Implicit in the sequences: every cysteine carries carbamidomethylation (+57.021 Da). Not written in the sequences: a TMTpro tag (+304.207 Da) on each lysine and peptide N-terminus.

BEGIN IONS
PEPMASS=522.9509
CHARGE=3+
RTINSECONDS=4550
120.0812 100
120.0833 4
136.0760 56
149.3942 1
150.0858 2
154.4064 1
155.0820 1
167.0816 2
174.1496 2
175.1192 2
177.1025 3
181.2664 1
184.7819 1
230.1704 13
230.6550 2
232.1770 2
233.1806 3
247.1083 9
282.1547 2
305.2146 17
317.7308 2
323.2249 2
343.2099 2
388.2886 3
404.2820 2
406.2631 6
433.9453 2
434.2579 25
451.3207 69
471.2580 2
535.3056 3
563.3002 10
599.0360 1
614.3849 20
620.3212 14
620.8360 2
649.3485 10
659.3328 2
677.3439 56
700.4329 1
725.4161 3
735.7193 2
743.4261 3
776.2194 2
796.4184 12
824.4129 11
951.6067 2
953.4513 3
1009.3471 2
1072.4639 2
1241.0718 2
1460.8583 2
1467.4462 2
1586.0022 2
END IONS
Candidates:
1. EEGGFEYK | very strong, 99%
Modified residues: only the fixed ones
Molecular formula: C59[13C]14H109N11[15N]4O22
Theoretical neutral mass: 1565.8223 Da
Precursor error: +5.5 ppm
Explained intensity: 83%
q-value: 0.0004
Protein match: Coatomer subunit gamma-1 (Copg1, Q4AEF8)
Protein positions: 407-414
Order not fixed by the main ion series: none
Marked peaks:
451.3207,y1 +K
614.3849,y2 +Y
743.4261,y3 +E
434.2579,b1 +E
563.3002,b2 +E
620.3212,b3 +G
677.3439,b4 +G
824.4129,b5 +F
953.4513,b6 +E
725.4161,y3-H2O
659.3328,b4-H2O
406.2631,a1
535.3056,a2
649.3485,a4
796.4184,a5
120.0812,imm F
136.0760,imm Y
305.2146,tag ion

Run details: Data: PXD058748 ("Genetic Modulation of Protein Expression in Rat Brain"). Organism of origin: Rattus norvegicus. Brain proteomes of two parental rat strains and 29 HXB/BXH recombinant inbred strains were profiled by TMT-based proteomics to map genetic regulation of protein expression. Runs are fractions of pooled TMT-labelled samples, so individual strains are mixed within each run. Experimental condition: material: whole brain. The protease used was trypsin. Spectra were recorded on Orbitrap Fusion using HCD fragmentation.